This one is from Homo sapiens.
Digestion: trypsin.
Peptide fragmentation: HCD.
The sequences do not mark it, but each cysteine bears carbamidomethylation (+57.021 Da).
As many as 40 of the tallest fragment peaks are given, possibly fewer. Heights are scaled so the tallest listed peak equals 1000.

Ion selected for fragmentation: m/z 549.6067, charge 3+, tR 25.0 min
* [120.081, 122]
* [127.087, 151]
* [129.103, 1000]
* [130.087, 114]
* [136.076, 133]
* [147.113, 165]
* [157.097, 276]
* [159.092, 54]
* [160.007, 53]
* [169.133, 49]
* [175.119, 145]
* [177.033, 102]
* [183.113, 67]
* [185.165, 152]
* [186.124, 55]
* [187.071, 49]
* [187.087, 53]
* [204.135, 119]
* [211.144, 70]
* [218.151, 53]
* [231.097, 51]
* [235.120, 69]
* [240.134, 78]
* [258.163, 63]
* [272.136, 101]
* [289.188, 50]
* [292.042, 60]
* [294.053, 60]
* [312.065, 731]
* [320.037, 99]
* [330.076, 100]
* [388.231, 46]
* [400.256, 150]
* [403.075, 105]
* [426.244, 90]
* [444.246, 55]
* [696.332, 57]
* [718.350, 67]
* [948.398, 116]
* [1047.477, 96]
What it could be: {"[Carbamyl]-LVSEKVDDYEHAAK": "99%"}
PTMs: carbamylation on the N-terminus; Theoretical neutral mass: 1645.7948 Da; Error: +2.1 ppm; Intensity explained: 43%; Backbone bonds with an ion: 9 of 13; Protein: mRNA cap guanine-N(7) methyltransferase (RNMT, O43148); Organism: Homo sapiens; Precursor neutral mass: 1645.798 Da
Ion assignments: [(147.113, "y1"), (218.151, "y2"), (289.188, "y3"), (426.244, "y4"), (718.350, "y6"), (948.398, "y8"), (1047.477, "y9"), (696.332, "y12++"), (157.097, "b1"), (130.087, "y1-NH3"), (129.103, "a1"), (444.246, "internal-VSEK"), (136.076, "Y immonium")]